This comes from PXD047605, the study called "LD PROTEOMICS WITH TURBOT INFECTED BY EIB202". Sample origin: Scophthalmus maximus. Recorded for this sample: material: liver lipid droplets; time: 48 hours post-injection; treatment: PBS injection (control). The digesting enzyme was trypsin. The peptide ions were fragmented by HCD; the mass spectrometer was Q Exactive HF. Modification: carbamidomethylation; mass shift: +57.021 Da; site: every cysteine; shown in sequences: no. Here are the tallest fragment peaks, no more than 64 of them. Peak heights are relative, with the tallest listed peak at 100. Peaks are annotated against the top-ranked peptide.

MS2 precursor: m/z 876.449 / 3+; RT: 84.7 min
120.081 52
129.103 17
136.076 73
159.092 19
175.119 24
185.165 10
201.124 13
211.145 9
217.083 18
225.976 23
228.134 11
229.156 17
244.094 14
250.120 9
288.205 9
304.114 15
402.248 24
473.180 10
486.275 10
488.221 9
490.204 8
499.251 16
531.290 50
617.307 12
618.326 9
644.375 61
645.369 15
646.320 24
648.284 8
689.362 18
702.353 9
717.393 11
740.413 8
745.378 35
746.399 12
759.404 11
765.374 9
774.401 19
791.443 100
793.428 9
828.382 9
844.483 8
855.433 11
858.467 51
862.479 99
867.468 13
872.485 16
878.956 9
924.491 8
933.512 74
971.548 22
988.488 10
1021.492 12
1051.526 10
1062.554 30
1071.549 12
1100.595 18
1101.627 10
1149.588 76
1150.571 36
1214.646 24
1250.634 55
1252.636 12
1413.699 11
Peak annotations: y6 at 791.443 | y7 at 862.479 | y10 at 1149.588 | y8 at 933.512 | imm Y at 136.076 | y5 at 644.375 | y11 at 1250.634 | imm F at 120.081 | b8 at 858.467 | y4 at 531.290 | b7 at 745.378 | y9 at 1062.554 | b6 at 646.320 | b11 at 1214.646 | y1 at 175.119 | y3 at 402.248 | b9 at 971.548 | y6-17 at 774.401 | internal-SE at 217.083 | b10 at 1100.595 | a2 at 129.103 | b5 at 499.251 | internal-QD at 244.094 | y11-17^2 at 617.307 | a7 at 717.393 | y12 at 1413.699 | internal-VQ at 228.134 | a6 at 618.326 | y2 at 288.205 | y7-18 at 844.483
Match: VGVQDFVLLENYTSEAAFIENLR, confident
PTMs: none; Formula: C119H183N29O38; Neutral mass: 2626.325 Da; Residues whose order the peaks leave open: V1-D5